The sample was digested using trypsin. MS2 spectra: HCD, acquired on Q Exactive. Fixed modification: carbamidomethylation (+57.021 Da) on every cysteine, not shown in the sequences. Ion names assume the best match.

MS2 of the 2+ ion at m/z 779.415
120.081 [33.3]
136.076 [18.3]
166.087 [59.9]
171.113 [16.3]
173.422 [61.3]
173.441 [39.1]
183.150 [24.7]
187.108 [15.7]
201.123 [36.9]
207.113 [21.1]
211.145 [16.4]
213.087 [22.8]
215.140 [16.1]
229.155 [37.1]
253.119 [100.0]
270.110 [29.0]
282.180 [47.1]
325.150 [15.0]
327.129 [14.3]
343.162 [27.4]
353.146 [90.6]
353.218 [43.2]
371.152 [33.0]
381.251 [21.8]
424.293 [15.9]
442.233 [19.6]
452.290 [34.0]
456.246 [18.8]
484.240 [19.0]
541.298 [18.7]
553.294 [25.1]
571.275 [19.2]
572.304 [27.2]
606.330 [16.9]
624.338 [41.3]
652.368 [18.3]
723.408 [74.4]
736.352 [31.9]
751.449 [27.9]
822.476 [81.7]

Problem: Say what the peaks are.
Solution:
ion	m/z
y1	166.09
y2	253.12
y7	736.35
b3	282.18
b4	353.22
b5	452.29
b7	624.34
b8	723.41
b9	822.48
b7-H2O	606.33
a5	424.29
int(AV)	171.11
int(PI-CO)	183.15
int(IS)	201.12
int(PI)	211.15
int(PD)	213.09
int(TI)	215.14
int(PDG)	270.11
int(AVGD)	343.16
int(PIAV)	381.25
int(PDGTI)	484.24
int(PDGTIS)	571.28
F immonium	120.08

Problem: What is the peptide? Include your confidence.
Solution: APIAVGDVVPDGTISF - 99%

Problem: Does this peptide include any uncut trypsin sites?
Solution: Zero.

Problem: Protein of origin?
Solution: Peroxiredoxin-2B (PRXIIB, Q9XEX2), residues 2 to 17; the same sequence is also encoded elsewhere (other genes: 4).

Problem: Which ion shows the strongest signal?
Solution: m/z 253.119: y2, the last 2 residues (SF), charge 1+.

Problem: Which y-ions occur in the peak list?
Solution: y1, y2 and y7.